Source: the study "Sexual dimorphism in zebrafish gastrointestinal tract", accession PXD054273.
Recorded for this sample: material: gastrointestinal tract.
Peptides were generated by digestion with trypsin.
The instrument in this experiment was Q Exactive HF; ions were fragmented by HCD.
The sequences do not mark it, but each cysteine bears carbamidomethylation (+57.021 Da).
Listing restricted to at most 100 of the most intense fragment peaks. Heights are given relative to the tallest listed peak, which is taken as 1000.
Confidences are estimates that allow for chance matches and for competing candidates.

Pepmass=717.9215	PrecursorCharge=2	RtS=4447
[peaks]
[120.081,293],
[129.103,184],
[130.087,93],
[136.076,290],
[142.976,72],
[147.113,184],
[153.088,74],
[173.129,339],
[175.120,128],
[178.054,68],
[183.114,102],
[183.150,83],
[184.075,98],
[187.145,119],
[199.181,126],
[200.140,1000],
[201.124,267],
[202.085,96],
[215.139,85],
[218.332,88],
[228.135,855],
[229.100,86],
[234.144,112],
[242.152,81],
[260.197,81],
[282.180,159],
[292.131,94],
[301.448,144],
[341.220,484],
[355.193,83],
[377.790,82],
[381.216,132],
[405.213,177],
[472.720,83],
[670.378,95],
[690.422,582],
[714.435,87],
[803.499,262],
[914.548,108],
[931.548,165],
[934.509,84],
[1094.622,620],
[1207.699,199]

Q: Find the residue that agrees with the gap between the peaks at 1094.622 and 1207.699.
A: Observed difference: 113.077. Matching residue: leucine or isoleucine (L/I). Residue mass: 113.084.

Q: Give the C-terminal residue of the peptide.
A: Lysine, i.e. K.

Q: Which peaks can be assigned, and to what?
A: {"147.11": "y1 +K", "234.14": "y2 +S", "381.22": "y3 +F", "690.42": "y6 +PVI", "803.50": "y7 +L", "931.55": "y8 +Q", "1094.62": "y9 +Y", "1207.70": "y10 +I", "228.14": "b2 +NL", "341.22": "b3 +I", "129.10": "y1-H2O", "130.09": "y1-NH3", "914.55": "y8-NH3", "200.14": "a2", "242.15": "int QL", "292.13": "int YQ", "405.21": "int IYQ", "120.08": "imm(F)", "136.08": "imm(Y)"}

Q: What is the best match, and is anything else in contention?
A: NLIYQLPVIFSK
ID confidence: 99%